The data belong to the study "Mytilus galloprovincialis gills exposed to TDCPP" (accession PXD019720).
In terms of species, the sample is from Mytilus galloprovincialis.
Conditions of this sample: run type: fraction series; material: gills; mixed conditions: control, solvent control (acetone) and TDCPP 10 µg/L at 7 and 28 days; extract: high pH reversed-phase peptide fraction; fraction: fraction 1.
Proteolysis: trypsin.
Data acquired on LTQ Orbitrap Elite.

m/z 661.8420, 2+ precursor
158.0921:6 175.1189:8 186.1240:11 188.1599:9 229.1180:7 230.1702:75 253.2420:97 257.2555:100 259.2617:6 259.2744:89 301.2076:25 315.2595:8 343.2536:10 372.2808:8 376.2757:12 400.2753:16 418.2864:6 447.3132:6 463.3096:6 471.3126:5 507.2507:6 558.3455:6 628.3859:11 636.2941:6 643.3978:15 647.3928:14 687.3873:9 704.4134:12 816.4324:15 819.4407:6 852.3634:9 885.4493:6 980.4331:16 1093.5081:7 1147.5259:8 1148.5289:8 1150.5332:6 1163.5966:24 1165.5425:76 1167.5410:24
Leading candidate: (+229.16)-LQSEESTGSR - good, 90%
Modifications: a TMT 6/10/11-plex tag on the N-terminus
Elemental formula: C50[13C]4H92N15[15N]O22
Bonds covered: 6 of 9
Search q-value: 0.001
Assignments: 175.12 (y1); 507.25 (y5); 636.29 (y6); 852.36 (y8); 980.43 (y9); 343.25 (b1); 471.31 (b2); 558.35 (b3); 687.39 (b4); 816.43 (b5); 158.09 (y1-NH3); 885.45 (b6-H2O); 315.26 (a1); 230.17 (intact tag)